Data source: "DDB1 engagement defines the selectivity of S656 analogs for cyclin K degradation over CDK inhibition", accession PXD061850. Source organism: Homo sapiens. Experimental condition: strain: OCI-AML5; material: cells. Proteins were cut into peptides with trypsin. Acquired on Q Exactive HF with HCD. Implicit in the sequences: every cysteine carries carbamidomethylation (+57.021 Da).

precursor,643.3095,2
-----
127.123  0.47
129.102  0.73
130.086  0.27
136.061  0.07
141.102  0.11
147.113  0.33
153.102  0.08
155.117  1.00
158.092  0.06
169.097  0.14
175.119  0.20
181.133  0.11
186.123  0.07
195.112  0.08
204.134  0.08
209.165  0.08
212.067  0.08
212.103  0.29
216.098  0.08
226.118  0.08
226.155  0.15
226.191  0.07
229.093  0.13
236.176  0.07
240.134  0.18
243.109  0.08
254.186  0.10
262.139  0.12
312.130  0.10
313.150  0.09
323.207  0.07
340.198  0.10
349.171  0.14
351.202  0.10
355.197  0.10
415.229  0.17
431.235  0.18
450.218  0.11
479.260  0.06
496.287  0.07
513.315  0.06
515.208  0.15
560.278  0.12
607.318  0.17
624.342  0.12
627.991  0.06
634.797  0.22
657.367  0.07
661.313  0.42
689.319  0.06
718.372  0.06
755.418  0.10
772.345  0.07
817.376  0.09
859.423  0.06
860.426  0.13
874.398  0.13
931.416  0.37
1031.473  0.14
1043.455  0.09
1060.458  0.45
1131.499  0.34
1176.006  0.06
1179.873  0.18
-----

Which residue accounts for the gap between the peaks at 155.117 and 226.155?
gap=71.038; residue=alanine (A); residue mass=71.037

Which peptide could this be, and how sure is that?
(+26.02)-KAEGGGAEEGAGAR
Confidence: probable, 85%

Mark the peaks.
* 155.12 = b1
* 127.12 = a1
* 1060.46 = y12
* 931.42 = y11
* 1131.50 = y13
* 634.80 = prec-NH3^2
* 175.12 = y1
* 431.24 = y5
* 226.16 = b2
* 874.40 = y10
* 560.28 = y6
* 355.20 = b3
* 817.38 = y9
* 243.11 = int(GGGA)
* 689.32 = y7
* 158.09 = y1-NH3

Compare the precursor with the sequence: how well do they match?
Theoretical m/z 643.3102; mass error -1.1 ppm.

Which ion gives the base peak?
The peak at m/z 155.117 comes from b1, that is, the first residue (K), charge 1+.